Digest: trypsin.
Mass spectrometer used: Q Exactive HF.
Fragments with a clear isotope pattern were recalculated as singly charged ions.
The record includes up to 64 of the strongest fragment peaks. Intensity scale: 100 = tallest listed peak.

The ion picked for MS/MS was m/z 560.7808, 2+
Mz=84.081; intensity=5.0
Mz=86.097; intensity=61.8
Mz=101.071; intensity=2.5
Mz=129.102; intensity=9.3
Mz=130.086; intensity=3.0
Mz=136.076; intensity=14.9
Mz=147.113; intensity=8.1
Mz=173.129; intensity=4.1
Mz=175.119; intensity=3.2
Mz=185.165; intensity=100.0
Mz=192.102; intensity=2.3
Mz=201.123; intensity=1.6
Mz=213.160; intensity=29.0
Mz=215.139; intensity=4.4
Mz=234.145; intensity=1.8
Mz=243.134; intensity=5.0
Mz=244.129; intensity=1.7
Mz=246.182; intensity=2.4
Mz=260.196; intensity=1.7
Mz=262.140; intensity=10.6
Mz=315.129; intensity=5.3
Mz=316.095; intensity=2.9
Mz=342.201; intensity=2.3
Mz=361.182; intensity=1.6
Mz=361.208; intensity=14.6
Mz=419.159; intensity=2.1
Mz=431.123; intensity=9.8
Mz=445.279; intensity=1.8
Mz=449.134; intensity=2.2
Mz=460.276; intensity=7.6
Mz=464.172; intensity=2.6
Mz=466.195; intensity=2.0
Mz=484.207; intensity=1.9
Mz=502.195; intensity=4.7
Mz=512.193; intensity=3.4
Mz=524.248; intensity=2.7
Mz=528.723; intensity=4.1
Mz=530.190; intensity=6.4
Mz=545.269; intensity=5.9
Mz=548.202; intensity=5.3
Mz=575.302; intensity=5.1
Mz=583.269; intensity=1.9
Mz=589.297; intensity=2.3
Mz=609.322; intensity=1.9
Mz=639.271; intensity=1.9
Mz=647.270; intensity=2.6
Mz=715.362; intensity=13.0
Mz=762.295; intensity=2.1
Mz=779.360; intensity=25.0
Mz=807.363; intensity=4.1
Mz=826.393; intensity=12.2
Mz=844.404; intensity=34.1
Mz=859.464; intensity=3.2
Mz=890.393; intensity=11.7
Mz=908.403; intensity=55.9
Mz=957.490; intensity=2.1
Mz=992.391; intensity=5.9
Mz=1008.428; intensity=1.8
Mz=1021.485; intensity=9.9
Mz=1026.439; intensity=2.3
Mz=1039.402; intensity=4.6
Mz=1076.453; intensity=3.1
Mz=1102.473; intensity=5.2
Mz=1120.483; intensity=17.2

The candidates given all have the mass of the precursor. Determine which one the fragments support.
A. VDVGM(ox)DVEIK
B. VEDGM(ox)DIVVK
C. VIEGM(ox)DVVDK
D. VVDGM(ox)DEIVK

Answer: C
Matching the b and y ions to the spectrum gives 3 for A, 4 for B, 10 for C and 4 for D.

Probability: 0.99
Fragment assignments: {"y1": 147.113, "y2": 262.140, "y3": 361.208, "y4": 460.276, "y5": 575.302, "y7": 779.360, "y8": 908.403, "y9": 1021.485, "b2": 213.160, "b3": 342.201, "y1-18": 129.102, "y1-17": 130.086, "y2-18": 244.129, "y7-64": 715.362, "y8-64": 844.404, "y8-18": 890.393, "y9-64": 957.490, "a2": 185.165, "int(IE-28)": 215.139, "int(IE)": 243.134, "int(GM(ox)DV)": 419.159, "int(EGM(ox)D)": 449.134, "immonium K-17": 84.081, "immonium L/I": 86.097}